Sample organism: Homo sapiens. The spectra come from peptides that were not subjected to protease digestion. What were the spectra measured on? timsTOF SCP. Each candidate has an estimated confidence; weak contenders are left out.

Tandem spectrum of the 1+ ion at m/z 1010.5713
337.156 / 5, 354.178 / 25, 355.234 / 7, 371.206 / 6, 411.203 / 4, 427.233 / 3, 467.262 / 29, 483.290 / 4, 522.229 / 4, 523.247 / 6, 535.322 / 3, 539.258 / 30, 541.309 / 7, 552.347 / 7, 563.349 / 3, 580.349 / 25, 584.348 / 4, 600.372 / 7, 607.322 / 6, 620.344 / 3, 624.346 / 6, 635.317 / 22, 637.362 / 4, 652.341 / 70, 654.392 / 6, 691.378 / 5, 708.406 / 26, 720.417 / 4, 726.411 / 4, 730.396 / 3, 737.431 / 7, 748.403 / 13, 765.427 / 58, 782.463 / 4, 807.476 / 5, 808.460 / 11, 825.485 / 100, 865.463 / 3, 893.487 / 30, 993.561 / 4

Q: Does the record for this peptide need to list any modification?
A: No modifications to list.

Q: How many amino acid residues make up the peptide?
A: It has 9 residues.

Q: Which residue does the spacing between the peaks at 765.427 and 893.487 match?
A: They sit 128.060 apart, and that matches glutamine (Q) (residue mass 128.059).

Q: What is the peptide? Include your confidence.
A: GQPQQLLQV
Confidence in the match: secure, 99%

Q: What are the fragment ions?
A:
354.178 → int. QPQ
355.234 → int. QLL
411.203 → b4
467.262 → int. PQQL
483.290 → int. QQLL
522.229 → b5-NH3
539.258 → b5
580.349 → int. PQQLL
600.372 → y5
624.346 → a6
635.317 → b6-NH3
652.341 → b6
708.406 → int. PQQLLQ
737.431 → a7
748.403 → b7-NH3
765.427 → b7
808.460 → y7-NH3
825.485 → y7
893.487 → b8